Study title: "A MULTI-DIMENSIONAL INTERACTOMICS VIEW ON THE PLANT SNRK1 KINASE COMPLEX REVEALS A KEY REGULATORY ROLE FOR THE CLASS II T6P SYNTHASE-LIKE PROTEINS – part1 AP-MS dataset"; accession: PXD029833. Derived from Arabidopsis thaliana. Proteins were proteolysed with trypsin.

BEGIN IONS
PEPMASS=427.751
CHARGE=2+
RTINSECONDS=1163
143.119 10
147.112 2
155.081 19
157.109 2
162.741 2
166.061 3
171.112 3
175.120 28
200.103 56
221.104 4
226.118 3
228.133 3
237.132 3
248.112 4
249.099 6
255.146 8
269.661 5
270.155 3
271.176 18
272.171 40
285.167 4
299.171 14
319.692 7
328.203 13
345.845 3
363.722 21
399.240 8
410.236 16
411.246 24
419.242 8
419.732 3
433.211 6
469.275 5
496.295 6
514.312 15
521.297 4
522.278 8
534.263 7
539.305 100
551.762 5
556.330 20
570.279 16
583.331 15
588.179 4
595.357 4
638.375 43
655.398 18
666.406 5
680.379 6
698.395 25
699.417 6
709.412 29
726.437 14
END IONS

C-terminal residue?
R (arginine).

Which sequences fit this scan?
GAAVQRPR (99%)

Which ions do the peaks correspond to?
175.120 = y1, 272.171 = y2, 556.330 = y4, 655.398 = y5, 328.203 = y5²⁺, 726.437 = y6, 363.722 = y6²⁺, 399.240 = y7²⁺, 200.103 = b3, 299.171 = b4, 583.331 = b6, 680.379 = b7, 157.109 = y1-H2O, 255.146 = y2-NH3, 411.246 = y3-NH3, 539.305 = y4-NH3, 270.155 = y4-NH3²⁺, 638.375 = y5-NH3, 319.692 = y5-NH3²⁺, 709.412 = y6-NH3, 271.176 = a4, 419.242 = prec-NH3²⁺, 143.119 = AV-CO internal, 171.112 = AV internal, 228.133 = VQ internal, 285.167 = QR internal

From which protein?
Small ribosomal subunit protein eS7x (RPS7C, Q8LD03), residues 108 to 115; the same sequence is also encoded elsewhere (other genes: 1).

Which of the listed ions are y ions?
y1, y2, y4, y5, y6 and y7.

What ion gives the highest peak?
m/z 539.305 corresponds to y4-NH3, i.e. the last 4 residues (QRPR), charge 1+ after loss of ammonia.

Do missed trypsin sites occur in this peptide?
It has none.